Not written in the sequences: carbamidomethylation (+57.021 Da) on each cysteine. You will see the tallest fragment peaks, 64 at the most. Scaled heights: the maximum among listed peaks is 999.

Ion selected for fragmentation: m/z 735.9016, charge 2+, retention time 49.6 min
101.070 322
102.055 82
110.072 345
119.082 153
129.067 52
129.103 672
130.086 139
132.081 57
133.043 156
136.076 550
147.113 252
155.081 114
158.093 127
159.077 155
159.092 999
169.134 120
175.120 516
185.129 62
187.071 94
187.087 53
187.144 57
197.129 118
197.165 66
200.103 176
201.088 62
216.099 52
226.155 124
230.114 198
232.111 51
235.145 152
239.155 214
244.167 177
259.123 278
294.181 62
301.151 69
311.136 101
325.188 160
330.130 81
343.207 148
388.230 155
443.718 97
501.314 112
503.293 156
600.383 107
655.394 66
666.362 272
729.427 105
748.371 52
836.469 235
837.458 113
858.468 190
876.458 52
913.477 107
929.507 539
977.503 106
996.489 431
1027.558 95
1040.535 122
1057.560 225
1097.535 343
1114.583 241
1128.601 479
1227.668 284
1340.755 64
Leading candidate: ITQAQAEEVIAAAR
Probability correct: 99%
Other contenders: nothing close
Modifications: none | Chemical formula: C62H107N19O22 | Theoretical neutral mass: 1469.7838 Da | Error: +3.3 ppm | Backbone bonds with an ion: 9 of 13 | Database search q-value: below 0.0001 | Neutral mass: 1469.789 Da
Ions assigned: 101.070: immonium Q; 102.055: immonium E; 158.093: y1-NH3; 175.120: y1; 187.144: a2; 197.129: b2-H2O; 301.151: int TQA; 325.188: b3-H2O; 330.130: int AEE; 388.230: y4; 501.314: y5; 600.383: y6; 729.427: y7; 858.468: y8; 929.507: y9; 1040.535: y10-NH3; 1057.560: y10; 1128.601: y11

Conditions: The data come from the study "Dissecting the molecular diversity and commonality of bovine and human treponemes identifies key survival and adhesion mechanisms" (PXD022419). Sample details: material: cell pellet. The proteins underwent trypsin digestion. The mass spectrometer used for acquisition was Q Exactive.